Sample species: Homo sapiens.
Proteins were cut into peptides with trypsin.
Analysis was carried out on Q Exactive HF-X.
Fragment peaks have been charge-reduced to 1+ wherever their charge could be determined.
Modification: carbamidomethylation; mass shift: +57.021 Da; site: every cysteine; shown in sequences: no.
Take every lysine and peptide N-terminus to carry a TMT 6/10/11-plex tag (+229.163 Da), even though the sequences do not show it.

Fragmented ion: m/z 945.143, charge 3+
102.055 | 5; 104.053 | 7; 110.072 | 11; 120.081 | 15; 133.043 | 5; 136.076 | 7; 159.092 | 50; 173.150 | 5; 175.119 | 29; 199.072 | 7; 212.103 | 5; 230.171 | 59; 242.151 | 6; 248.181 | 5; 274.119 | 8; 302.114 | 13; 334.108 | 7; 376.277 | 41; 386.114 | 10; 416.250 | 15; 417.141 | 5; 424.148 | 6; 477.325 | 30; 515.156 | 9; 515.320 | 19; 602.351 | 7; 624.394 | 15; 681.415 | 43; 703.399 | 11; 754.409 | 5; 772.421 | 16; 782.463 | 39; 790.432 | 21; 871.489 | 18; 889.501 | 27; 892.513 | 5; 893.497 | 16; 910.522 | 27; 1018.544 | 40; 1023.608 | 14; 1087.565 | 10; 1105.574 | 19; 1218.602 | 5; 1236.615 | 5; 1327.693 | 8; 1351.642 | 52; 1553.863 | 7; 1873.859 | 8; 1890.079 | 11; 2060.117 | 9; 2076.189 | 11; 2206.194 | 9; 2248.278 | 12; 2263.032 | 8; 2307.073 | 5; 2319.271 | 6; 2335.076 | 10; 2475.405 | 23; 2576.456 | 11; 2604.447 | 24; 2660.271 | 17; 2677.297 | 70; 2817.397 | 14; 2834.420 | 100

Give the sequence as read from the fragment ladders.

Precursor (3+) at m/z 945.143: neutral mass 2832.407 Da.

For the y series, read from the C-terminus and start from water plus a proton (19.018):
y1 376.277: +357.259 = K(+229.16)
y2 477.325: +101.048 = T
y3 624.394: +147.069 = F
y4 681.415: +57.021 = G
y5 782.463: +101.048 = T
y6 910.522: +128.059 = Q
y7 1023.608: +113.086 = L/I
From the final y ion to the full peptide (MH+): 1809.81 = residues not identified by this step

b-ion series, N-terminus onward, starting at 1.007 (a proton):
b1 416.250: +415.243 = W with the terminal +229.16
b2 515.320: +99.070 = V
b3 602.351: +87.031 = S
b4 703.399: +101.048 = T
b5 790.432: +87.033 = S
b6 889.501: +99.069 = V
b7 1018.544: +129.043 = E
b8 1105.574: +87.030 = S
b9 1236.615: +131.041 = M
b10 1351.642: +115.027 = D

Across the two ladders, b 1351.642 to the complement of y 1023.608: 459.17 = residues not identified by this step

Partial sequence: WVSTSVESMD[gap 459.17]LQTGFTK. I and L are not distinguished.

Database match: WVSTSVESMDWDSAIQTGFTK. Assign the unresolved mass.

459.17: WDSA, 459.175 by calculation
Total: 2832.405 Da calculated, 2832.407 Da from the precursor.

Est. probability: 99%
Peaks accounted for: 102.055 [E immonium], 104.053 [M immonium], 120.081 [F immonium], 159.092 [W immonium], 230.171 [whole tag], 242.151 [int. IQ], 274.119 [int. DW-28], 302.114 [int. DW], 334.108 [int. SMD], 376.277 [y1], 416.250 [b1], 417.141 [int. DWD], 477.325 [y2], 515.320 [b2], 602.351 [b3], 624.394 [y3], 681.415 [y4], 703.399 [b4], 772.421 [b5-18], 782.463 [y5], 790.432 [b5], 871.489 [b6-18], 889.501 [b6], 892.513 [y6-18], 893.497 [y6-17], 910.522 [y6], 1018.544 [b7], 1023.608 [y7], 1087.565 [b8-18], 1105.574 [b8], 1218.602 [b9-18], 1236.615 [b9], 1351.642 [b10]